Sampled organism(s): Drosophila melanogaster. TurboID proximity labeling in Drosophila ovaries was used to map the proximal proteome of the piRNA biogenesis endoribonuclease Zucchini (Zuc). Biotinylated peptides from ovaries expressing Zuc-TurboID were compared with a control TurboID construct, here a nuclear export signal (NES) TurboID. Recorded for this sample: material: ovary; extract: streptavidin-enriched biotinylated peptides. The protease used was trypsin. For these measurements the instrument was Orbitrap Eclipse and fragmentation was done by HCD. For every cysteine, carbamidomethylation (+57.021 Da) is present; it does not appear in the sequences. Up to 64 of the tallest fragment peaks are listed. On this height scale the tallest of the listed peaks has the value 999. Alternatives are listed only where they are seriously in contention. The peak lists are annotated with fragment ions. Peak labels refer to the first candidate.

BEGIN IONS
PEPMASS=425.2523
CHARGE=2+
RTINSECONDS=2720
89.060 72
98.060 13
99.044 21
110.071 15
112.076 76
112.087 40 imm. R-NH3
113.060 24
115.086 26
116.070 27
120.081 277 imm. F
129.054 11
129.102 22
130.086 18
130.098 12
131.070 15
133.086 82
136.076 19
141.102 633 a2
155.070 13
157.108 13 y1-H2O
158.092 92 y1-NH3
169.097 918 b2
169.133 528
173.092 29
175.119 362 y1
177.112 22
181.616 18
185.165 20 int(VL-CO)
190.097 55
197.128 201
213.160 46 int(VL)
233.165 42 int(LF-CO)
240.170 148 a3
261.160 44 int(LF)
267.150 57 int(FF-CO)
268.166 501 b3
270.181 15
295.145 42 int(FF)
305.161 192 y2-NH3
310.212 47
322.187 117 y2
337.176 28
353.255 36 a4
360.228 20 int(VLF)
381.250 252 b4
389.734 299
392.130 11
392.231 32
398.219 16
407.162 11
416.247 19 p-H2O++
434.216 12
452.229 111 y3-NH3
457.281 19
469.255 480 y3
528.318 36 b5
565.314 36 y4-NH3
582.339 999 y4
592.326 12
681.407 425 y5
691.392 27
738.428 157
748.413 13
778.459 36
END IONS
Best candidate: PAVLFFR, 75%; none of these, 25%
Observed mass: 848.490 Da